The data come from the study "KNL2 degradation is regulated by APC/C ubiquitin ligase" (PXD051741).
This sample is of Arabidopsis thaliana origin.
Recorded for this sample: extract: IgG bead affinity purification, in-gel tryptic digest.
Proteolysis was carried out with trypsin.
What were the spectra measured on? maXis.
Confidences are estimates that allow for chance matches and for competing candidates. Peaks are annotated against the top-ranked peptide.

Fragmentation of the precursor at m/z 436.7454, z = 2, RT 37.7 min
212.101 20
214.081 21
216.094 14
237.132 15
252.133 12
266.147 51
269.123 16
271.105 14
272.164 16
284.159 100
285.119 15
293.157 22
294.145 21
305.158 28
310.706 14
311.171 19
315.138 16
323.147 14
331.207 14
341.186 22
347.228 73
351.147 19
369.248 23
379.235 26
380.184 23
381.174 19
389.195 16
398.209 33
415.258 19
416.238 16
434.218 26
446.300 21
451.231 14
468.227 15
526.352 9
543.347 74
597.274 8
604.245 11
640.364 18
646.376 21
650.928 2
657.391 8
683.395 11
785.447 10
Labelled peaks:
347.23 y3 +SLK
446.30 y4 +V
543.35 y5 +P
657.39 y6 +N
785.45 y8 +GA
216.09 b3 +SGA
640.36 y6-NH3
266.15 PVS-H2O internal
284.16 PVS internal
311.17 NPV internal
First choice: SGANPVSLK
Certainty: 0.99
Molecular formula: C37H65N11O13; Calculated mass: 871.4763 Da; Explained intensity: 40%